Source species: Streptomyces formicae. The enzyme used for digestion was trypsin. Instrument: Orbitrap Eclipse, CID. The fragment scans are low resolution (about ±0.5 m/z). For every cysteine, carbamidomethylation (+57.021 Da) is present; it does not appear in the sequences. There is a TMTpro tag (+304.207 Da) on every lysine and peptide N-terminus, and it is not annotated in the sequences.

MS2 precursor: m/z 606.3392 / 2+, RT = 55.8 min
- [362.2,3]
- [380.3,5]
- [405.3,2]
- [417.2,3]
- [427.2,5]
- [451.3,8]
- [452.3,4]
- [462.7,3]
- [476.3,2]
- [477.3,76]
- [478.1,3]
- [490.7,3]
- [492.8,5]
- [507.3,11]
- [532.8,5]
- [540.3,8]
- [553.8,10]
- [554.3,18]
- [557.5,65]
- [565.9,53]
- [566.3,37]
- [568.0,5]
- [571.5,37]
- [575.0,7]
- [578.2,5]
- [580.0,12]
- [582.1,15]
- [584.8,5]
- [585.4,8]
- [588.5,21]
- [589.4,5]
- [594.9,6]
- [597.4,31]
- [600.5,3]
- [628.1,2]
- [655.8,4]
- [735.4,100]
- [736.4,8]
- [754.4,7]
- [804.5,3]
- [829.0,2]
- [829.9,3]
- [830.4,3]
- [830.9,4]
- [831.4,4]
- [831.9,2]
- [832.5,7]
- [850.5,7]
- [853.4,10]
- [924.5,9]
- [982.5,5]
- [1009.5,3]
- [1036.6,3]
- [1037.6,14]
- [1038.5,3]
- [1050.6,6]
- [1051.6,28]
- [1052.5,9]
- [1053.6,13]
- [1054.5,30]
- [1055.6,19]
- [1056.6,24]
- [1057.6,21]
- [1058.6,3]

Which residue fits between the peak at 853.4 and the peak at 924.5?
Observed difference: 71.1. Matching residue: alanine (A). Residue mass: 71.0.

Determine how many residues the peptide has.
The peptide has 9 residues.

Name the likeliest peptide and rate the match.
GDGYGVALR
Probability: 99%

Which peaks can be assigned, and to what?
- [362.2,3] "b1"
- [380.3,5] "n/a"
- [405.3,2] "n/a"
- [417.2,3] "n/a"
- [427.2,5] "n/a"
- [451.3,8] "n/a"
- [452.3,4] "n/a"
- [462.7,3] "n/a"
- [476.3,2] "n/a"
- [477.3,76] "b2"
- [478.1,3] "b2 iso1"
- [490.7,3] "n/a"
- [492.8,5] "n/a"
- [507.3,11] "n/a"
- [532.8,5] "n/a"
- [540.3,8] "n/a"
- [553.8,10] "n/a"
- [554.3,18] "n/a"
- [557.5,65] "n/a"
- [565.9,53] "n/a"
- [566.3,37] "n/a"
- [568.0,5] "n/a"
- [571.5,37] "n/a"
- [575.0,7] "n/a"
- [578.2,5] "n/a"
- [580.0,12] "n/a"
- [582.1,15] "n/a"
- [584.8,5] "n/a"
- [585.4,8] "n/a"
- [588.5,21] "n/a"
- [589.4,5] "n/a"
- [594.9,6] "n/a"
- [597.4,31] "parent-H2O++"
- [600.5,3] "n/a"
- [628.1,2] "n/a"
- [655.8,4] "n/a"
- [735.4,100] "y7"
- [736.4,8] "n/a"
- [754.4,7] "b5"
- [804.5,3] "n/a"
- [829.0,2] "n/a"
- [829.9,3] "n/a"
- [830.4,3] "n/a"
- [830.9,4] "n/a"
- [831.4,4] "n/a"
- [831.9,2] "n/a"
- [832.5,7] "y8-H2O"
- [850.5,7] "y8"
- [853.4,10] "b6"
- [924.5,9] "b7"
- [982.5,5] "n/a"
- [1009.5,3] "a8"
- [1036.6,3] "n/a"
- [1037.6,14] "b8"
- [1038.5,3] "b8 iso1"
- [1050.6,6] "n/a"
- [1051.6,28] "n/a"
- [1052.5,9] "n/a"
- [1053.6,13] "n/a"
- [1054.5,30] "n/a"
- [1055.6,19] "n/a"
- [1056.6,24] "n/a"
- [1057.6,21] "n/a"
- [1058.6,3] "n/a"

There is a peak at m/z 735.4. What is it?
Ion: y7. m/z: 735.4. Corresponds to the last 7 residues (GYGVALR), charge 1+.

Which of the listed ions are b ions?
b1, b2, b5, b6, b7 and b8.

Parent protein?
Penicillin amidase (KY5_3385c, A0A291QA90), residues 467 to 475.

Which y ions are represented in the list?
y7 and y8.